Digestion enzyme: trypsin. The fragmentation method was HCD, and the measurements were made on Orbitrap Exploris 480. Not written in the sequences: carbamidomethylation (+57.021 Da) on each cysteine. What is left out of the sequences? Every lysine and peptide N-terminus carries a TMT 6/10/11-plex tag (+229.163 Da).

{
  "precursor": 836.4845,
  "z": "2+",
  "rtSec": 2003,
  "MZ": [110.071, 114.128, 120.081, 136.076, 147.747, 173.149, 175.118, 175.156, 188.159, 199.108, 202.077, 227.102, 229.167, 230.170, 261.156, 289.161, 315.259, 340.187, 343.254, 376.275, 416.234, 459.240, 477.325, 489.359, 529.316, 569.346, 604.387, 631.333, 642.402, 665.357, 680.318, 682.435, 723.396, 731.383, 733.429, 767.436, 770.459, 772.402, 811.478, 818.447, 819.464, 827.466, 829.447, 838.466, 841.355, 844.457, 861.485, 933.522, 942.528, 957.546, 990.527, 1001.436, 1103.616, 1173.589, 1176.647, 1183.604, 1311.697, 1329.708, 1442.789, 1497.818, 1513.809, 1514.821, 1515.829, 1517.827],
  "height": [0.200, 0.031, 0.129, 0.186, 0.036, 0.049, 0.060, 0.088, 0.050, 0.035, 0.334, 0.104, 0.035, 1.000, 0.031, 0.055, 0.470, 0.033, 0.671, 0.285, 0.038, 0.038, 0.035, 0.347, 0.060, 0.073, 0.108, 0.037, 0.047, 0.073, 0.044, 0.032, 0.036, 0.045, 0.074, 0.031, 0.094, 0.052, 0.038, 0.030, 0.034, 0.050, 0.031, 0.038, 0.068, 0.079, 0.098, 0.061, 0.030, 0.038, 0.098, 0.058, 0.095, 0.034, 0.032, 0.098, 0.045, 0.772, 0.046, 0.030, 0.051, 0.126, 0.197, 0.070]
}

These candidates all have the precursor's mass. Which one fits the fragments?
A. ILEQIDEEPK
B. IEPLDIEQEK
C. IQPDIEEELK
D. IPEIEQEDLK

D fits best. Number of matched b and y ions: 4 for A, 8 for B, 6 for C and 14 for D.

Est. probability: 99%
Fragment assignments: 376.275 = y(1) | 489.359 = y(2) | 604.387 = y(3) | 733.429 = y(4) | 861.485 = y(5) | 990.527 = y(6) | 1103.616 = y(7) | 1329.708 = y(9) | 665.357 = y(9)++ | 343.254 = b(1) | 569.346 = b(3) | 682.435 = b(4) | 811.478 = b(5) | 1183.604 = b(8) | 844.457 = y(5)-NH3 | 1311.697 = y(9)-H2O | 315.259 = a(1) | 199.108 = internal-PE-CO | 227.102 = internal-PE | 340.187 = internal-PEI | 230.170 = cleaved tag